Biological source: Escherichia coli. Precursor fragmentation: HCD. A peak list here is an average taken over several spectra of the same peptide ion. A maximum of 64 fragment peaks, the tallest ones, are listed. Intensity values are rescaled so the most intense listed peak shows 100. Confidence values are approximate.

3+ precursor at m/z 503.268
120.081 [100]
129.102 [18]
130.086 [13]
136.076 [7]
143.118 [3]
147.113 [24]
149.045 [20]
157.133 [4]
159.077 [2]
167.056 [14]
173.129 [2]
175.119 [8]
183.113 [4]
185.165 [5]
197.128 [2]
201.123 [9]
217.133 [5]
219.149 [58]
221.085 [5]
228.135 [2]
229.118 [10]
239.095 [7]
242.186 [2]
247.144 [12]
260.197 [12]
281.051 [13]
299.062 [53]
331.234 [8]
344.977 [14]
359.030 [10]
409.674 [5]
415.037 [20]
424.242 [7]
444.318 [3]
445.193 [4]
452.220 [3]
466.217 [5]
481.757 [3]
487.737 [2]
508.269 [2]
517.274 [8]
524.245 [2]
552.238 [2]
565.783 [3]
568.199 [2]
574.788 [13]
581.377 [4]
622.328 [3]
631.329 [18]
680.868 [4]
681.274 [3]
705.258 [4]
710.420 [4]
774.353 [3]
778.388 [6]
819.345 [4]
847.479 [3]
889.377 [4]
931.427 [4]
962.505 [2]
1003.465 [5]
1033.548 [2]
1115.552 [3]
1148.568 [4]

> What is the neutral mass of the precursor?
The m/z less the proton mass (1.00728), all multiplied by 3, is 1506.782 Da.

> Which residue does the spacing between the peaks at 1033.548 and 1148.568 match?
Observed 115.020, residue mass 115.027, matched to aspartate (D).

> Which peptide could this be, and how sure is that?
FVIDADHEHIAIK
Reliability: 99%
Runners-up: none in contention

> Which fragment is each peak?
m/z 120.081: imm F
m/z 129.102: y_1-H2O
m/z 130.086: y_1-NH3
m/z 147.113: y_1
m/z 201.123: int. ID-CO
m/z 219.149: a_2
m/z 229.118: int. ID
m/z 242.186: y_2-H2O
m/z 247.144: b_2
m/z 260.197: y_2
m/z 331.234: y_3
m/z 424.242: y_7^2
m/z 444.318: y_4
m/z 481.757: y_8^2
m/z 508.269: y_9-H2O^2
m/z 517.274: y_9^2
m/z 565.783: y_10-H2O^2
m/z 574.788: y_10^2
m/z 581.377: y_5
m/z 622.328: y_11-H2O^2
m/z 631.329: y_11^2
m/z 680.868: y_12^2
m/z 710.420: y_6
m/z 847.479: y_7
m/z 962.505: y_8
m/z 1033.548: y_9
m/z 1148.568: y_10

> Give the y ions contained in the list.
y1, y2, y3, y4, y5, y6, y7, y8, y9, y10, y11 and y12.

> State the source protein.
Small ribosomal subunit protein uS2 (rpsB, P0A7V0), residues 162 to 174.